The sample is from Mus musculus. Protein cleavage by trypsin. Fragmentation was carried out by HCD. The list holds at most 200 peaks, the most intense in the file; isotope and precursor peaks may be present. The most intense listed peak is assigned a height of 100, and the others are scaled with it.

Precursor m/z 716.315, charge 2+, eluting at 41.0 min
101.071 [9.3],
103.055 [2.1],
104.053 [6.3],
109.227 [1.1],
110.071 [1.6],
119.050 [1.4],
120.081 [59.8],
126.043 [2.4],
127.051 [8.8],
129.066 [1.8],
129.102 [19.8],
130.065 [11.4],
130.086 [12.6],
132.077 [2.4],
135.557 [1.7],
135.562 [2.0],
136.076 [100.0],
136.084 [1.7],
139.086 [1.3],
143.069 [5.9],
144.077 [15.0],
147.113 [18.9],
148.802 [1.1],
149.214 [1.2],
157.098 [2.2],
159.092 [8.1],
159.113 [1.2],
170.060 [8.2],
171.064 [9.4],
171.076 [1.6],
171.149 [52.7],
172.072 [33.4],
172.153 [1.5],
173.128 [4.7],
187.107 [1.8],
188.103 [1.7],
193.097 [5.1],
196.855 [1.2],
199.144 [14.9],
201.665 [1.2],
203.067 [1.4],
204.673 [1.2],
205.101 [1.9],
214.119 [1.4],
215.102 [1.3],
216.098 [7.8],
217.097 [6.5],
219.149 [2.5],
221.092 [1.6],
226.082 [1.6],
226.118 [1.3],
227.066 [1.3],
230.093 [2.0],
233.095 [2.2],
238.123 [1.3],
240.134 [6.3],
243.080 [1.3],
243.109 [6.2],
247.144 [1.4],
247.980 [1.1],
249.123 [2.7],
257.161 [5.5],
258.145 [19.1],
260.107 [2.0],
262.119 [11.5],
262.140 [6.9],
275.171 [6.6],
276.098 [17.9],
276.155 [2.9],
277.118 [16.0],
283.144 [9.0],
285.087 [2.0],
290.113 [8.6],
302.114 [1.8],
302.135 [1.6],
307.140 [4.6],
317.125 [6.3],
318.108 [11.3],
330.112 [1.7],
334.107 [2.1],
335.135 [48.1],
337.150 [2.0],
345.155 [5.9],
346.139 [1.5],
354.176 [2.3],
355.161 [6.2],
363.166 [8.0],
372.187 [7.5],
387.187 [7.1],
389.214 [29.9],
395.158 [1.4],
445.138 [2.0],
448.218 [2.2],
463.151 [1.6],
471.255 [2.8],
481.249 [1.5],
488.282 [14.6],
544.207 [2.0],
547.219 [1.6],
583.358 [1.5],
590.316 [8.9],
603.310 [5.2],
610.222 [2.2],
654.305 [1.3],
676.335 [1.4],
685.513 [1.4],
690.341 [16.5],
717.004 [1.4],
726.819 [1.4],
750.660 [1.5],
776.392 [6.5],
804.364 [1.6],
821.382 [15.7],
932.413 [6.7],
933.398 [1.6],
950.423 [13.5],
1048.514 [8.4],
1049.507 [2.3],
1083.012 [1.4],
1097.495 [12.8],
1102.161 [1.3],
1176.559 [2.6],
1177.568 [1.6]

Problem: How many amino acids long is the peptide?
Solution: The peptide is 12 residues long.

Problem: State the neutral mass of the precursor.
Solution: Using (m/z − 1.00728) × 2, the mass is 1430.615 Da.

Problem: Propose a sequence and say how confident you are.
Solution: NGYFEMSDVNQK (0.99)

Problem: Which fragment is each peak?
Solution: 147.113 y1+; 275.171 y2+; 389.214 y3+; 488.282 y4+; 603.310 y5+; 690.341 y6+; 821.382 y7+; 950.423 y8+; 1097.495 y9+; 172.072 b2+; 335.135 b3+; 129.102 y1-H2O+; 130.086 y1-NH3+; 257.161 y2-H2O+; 258.145 y2-NH3+; 372.187 y3-NH3+; 471.255 y4-NH3+; 932.413 y8-H2O+; 933.398 y8-NH3+; 317.125 b3-H2O+; 318.108 b3-NH3+; 144.077 a2+; 307.140 a3+; 187.107 DV-CO internal; 193.097 GY-CO internal; 203.067 SD internal; 214.119 VN internal; 215.102 DV internal; 221.092 GY internal; 243.109 NQ internal; 249.123 FE-CO internal; 277.118 FE internal; 302.135 SDV internal; 334.107 MSD internal; 463.151 EMSD internal; 101.071 immonium Q; 104.053 immonium M; 120.081 immonium F; 136.076 immonium Y

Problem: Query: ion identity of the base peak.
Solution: It is immonium Y at m/z 136.076: the immonium ion of tyrosine.

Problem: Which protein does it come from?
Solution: Alpha-1,3-mannosyl-glycoprotein 4-beta-N-acetylglucosaminyltransferase C (Mgat4c, Q9D306), residues 437 to 448.

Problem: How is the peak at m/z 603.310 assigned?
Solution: The signal at m/z 603.310 corresponds to y5+, namely the last 5 residues (DVNQK), charge 1+.

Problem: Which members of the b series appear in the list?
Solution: b2 and b3.